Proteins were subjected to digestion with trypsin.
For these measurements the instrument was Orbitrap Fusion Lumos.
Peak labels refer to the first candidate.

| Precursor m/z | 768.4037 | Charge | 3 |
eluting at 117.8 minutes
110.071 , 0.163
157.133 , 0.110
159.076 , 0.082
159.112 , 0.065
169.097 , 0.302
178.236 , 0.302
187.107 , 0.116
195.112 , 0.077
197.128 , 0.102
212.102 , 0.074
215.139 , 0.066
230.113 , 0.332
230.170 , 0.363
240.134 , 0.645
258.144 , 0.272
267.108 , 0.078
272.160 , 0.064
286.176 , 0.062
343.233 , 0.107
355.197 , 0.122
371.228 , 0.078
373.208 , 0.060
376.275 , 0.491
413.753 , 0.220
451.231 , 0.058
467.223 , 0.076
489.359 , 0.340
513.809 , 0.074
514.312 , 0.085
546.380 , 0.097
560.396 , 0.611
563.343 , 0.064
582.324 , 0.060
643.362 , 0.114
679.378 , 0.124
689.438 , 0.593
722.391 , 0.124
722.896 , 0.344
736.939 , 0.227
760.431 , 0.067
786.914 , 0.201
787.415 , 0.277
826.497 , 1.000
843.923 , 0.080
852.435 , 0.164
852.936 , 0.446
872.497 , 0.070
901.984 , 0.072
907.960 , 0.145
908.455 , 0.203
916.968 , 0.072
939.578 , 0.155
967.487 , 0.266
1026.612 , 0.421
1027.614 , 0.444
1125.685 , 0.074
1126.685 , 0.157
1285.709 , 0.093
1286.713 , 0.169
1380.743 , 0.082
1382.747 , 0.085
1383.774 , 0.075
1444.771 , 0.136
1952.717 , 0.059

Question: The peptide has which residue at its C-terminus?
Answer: Residue: lysine (K).

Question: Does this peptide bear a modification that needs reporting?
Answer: Yes, it has carbamidomethylation on C11 and a TMT 6/10/11-plex tag on K19.

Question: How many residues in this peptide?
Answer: 19 residues in total.

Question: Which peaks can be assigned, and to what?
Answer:
  826.497 y5
  240.134 b3-H2O
  560.396 y3
  689.438 y4
  376.275 y1
  1027.614 y7 13C
  1026.612 y7
  230.170 tag ion
  489.359 y2
  230.113 int. TQ
  169.097 b2-H2O
  787.415 y12(2+) 13C
  258.144 b3
  413.753 y5(2+)
  786.914 y12(2+)
  852.435 y13(2+)
  110.071 immonium H
  939.578 y6
  722.391 y11(2+)
  187.107 b2
  643.362 y9(2+)
  343.233 a4
  197.128 int. LT-H2O
  1285.709 y9
  514.312 y7(2+) 13C
  159.076 int. SA
  843.923 y13-NH3(2+)
  267.108 int. HE
  371.228 b4
  467.223 int. SIHE
  1125.685 y8
  513.809 y7(2+)
  212.102 int. TQ-H2O
  215.139 int. LT
  159.112 a2
  563.343 y8(2+)
  272.160 int. SAL
  286.176 int. ALT
  373.208 int. SALT
  582.324 b6-H2O
  451.231 int. IHEA

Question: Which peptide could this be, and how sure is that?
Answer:
1. VSALTQMESAC(+57.02)VSIHEALK(+229.16) [firm, 99%]

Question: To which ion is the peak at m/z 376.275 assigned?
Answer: Peak at m/z 376.275, assigned y1: the last residue (K), charge 1+.

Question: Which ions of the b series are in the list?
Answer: b2, b3 and b4.

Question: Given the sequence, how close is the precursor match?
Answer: A theoretical m/z of 768.4027 puts the error at +1.2 ppm.

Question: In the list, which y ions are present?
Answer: y1, y2, y3, y4, y5, y6, y7, y8, y9, y11, y12 and y13.